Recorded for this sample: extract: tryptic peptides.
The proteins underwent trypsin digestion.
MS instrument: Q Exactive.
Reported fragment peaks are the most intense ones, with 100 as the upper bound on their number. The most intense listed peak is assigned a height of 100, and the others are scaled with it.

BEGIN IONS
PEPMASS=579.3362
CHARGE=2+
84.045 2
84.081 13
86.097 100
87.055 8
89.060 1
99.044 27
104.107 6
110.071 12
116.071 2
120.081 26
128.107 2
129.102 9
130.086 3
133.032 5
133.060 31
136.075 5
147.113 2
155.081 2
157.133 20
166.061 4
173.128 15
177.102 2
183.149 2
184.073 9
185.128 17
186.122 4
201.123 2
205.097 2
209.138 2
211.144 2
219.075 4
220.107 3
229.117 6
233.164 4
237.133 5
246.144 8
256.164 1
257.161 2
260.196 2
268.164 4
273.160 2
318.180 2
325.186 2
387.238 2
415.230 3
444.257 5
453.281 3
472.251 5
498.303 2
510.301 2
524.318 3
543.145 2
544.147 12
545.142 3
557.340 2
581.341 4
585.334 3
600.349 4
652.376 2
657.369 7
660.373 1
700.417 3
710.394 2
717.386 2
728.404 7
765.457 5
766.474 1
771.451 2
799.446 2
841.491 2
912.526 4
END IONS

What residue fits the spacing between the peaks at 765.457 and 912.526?
A gap of 147.069 fits phenylalanine (F), residue mass 147.068.

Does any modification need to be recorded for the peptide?
No, none.

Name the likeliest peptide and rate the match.
- IAAGKGPLGFLN (confident, 99%)

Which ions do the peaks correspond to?
133.06: y1
246.14: y2
660.37: y6
717.39: y7
185.13: b2
256.16: b3
498.30: b6
765.46: b9
912.53: b10
229.12: y2-NH3
157.13: a2
155.08: internal-GP
177.10: internal-GF-CO
183.15: internal-PL-CO
186.12: internal-GK
205.10: internal-GF
211.14: internal-PL
257.16: internal-AGK
268.16: internal-GPL
318.18: internal-LGF
325.19: internal-GPLG
415.23: internal-PLGF
84.08: imm(K-NH3)
86.10: imm(L/I)
87.06: imm(N)
120.08: imm(F)

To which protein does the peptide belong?
tripeptidyl-peptidase II (AnigIFM63604_008008, A0A9W6E7B3), residues 581 to 592; number of other genes with the same peptide: 3.

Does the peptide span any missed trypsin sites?
Cleavage was missed after K5, for a total of 1.

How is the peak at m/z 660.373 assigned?
The peak at m/z 660.373 is the ion y6, which here means the last 6 residues (PLGFLN), charge 1+.

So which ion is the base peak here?
mz=86.097; ion=imm(L/I); description=the immonium ion of leucine or isoleucine